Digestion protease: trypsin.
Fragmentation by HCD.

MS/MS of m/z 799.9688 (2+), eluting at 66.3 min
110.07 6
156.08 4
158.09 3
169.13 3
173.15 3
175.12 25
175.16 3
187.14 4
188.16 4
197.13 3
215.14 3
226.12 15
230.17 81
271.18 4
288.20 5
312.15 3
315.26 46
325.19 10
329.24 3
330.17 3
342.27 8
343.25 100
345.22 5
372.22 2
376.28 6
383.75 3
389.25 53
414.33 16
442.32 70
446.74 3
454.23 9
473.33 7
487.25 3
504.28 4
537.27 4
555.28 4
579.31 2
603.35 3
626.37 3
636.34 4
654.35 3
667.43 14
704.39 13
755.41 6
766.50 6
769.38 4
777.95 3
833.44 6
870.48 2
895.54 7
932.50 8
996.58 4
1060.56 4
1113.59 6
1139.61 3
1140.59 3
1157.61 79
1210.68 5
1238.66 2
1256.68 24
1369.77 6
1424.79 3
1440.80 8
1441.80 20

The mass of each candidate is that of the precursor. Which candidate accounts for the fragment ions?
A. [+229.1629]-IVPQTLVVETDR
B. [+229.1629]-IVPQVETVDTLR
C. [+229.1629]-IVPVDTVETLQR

Select B ([+229.1629]-IVPQVETVDTLR).

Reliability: 99%
Peaks accounted for:
158.09: y(1)-NH3+
169.13: int. VP-CO
175.12: y(1)+
187.14: int. TL-CO
197.13: int. VP
215.14: int. TL
226.12: int. PQ
230.17: cleaved tag
271.18: y(2)-NH3+
288.20: y(2)+
312.15: int. VET-H2O
315.26: a(1)+
325.19: int. VPQ
330.17: int. VET
343.25: b(1)+
372.22: y(3)-NH3+
389.25: y(3)+
414.33: a(2)+
442.32: b(2)+
454.23: int. PQVE
487.25: y(4)-NH3+
504.28: y(4)+
555.28: int. PQVET
579.31: y(10)++
603.35: y(5)+
654.35: int. PQVETV
667.43: b(4)+
704.39: y(6)+
766.50: b(5)+
833.44: y(7)+
895.54: b(6)+
932.50: y(8)+
1060.56: y(9)+
1139.61: y(10)-H2O+
1140.59: y(10)-NH3+
1157.61: y(10)+
1210.68: b(9)+
1238.66: y(11)-H2O+
1256.68: y(11)+